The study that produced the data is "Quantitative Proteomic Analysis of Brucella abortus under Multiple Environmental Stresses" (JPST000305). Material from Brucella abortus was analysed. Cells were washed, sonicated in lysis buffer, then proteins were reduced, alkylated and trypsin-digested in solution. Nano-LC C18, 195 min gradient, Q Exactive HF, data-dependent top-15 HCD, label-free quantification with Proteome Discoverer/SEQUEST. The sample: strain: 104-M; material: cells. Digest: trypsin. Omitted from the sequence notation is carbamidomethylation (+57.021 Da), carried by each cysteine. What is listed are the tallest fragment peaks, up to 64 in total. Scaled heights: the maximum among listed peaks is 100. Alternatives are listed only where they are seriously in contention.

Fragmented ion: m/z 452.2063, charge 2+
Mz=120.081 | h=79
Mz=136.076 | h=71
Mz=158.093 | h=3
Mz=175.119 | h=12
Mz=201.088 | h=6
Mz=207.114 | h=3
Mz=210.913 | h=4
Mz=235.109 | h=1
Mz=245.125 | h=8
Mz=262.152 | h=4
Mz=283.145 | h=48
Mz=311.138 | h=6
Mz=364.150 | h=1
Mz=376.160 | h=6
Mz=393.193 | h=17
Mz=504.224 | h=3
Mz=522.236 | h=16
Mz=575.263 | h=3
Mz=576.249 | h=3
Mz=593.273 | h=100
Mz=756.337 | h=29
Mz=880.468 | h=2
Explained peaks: 175.119 y1 | 262.152 y2 | 393.193 y3 | 522.236 y4 | 593.273 y5 | 756.337 y6 | 311.138 b2 | 158.093 y1-NH3 | 245.125 y2-NH3 | 504.224 y4-H2O | 575.263 y5-H2O | 576.249 y5-NH3 | 283.145 a2 | 201.088 int. AE | 207.114 int. YA-CO | 235.109 int. YA | 364.150 int. YAE | 120.081 immonium F | 136.076 immonium Y
Sequence: FYAEMSR
Estimated confidence: confident, 99%
Alternatives: none close
Formula: C40H58N10O12S
Calculated monoisotopic mass: 902.3956 Da
Precursor error: +2.7 ppm
Matched intensity: 97%
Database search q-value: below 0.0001
Residues whose order the peaks leave open: none